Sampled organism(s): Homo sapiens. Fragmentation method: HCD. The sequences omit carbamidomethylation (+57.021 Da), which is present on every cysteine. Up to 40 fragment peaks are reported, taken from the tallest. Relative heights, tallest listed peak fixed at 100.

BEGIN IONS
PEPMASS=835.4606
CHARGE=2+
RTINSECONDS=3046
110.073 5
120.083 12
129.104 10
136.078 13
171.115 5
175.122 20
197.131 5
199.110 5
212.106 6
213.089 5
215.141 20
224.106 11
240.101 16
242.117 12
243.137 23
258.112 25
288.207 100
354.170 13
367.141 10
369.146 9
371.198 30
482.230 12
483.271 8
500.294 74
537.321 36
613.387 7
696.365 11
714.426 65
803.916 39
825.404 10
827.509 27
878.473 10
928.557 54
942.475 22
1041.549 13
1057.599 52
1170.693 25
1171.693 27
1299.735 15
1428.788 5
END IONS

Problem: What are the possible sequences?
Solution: LEQELETITIPDLR, very strong

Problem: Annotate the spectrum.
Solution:
m/z 175.122: y1
m/z 213.089: int. PD
m/z 215.141: a2
m/z 240.101: int. EQ-H2O
m/z 243.137: b2
m/z 258.112: int. EQ
m/z 288.207: y2
m/z 354.170: b3-NH3
m/z 371.198: b3
m/z 482.230: b4-H2O
m/z 500.294: y4
m/z 714.426: y6
m/z 825.404: b7-H2O
m/z 827.509: y7
m/z 928.557: y8
m/z 1057.599: y9
m/z 1170.693: y10
m/z 1171.693: y10+i
m/z 1299.735: y11